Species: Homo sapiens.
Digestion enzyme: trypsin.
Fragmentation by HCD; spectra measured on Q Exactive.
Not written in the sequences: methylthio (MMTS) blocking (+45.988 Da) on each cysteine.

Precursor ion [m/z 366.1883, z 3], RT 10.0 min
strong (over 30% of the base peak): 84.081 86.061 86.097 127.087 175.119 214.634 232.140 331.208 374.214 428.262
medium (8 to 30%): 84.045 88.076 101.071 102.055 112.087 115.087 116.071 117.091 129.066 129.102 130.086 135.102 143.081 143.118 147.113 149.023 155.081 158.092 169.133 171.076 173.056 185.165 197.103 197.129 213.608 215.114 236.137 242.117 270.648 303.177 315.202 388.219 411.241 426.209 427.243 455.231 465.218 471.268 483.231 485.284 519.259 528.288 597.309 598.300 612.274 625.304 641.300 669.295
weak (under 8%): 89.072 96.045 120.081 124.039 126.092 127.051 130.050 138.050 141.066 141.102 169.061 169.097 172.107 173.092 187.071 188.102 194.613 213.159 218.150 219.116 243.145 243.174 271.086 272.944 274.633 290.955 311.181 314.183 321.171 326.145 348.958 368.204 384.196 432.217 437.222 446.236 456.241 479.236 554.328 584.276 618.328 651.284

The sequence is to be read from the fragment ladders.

A precursor at m/z 366.1883 with charge 3+ means a neutral mass of 1095.543 Da.

y series | from C-terminus | start H2O + H+ (19.018):
y1 175.119: +156.101 = R
y2 232.140: +57.021 = G
y3 331.208: +99.068 = V
y4 428.262: +97.054 = P
y5 485.284: +57.022 = G
From the final y ion to the whole peptide (MH+): 611.27 = a stretch of undetermined residues

b series, read from the N-terminus, beginning at a proton (1.007):
b2 155.081: +154.074 = a mass that would fit G + P
b3 311.181: +156.100 = R
b4 368.204: +57.023 = G
b5 483.231: +115.027 = D
b6 612.274: +129.043 = a gap consistent with E
b7 669.295: +57.021 = G

What the steps support is <gap 154.074>RGD<gap 129.043>GPVGR; they leave the rest open.

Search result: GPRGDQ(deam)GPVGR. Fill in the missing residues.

The gap of 154.074 is GP, calculated 154.074.
The gap of 129.043 is Q(deam), calculated 129.043.
Total: 1095.542 Da calculated, 1095.543 Da from the precursor.

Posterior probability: 0.99
Assigned peaks: 331.208 (y3), 232.140 (y2), 428.262 (y4), 175.119 (y1), 214.634 (y4++), 127.087 (a2), 483.231 (b5), 485.284 (y5), 669.295 (b7), 155.081 (b2), 112.087 (Imm-R-NH3), 641.300 (a7), 215.114 (y2-NH3), 158.092 (y1-NH3), 426.209 (int(PRGD)), 242.117 (b5++), 612.274 (b6), 465.218 (b5-H2O), 651.284 (b7-H2O), 584.276 (a6), 368.204 (b4), 314.183 (y3-NH3), 326.145 (b7-H2O++), 311.181 (b3), 243.145 (y5++)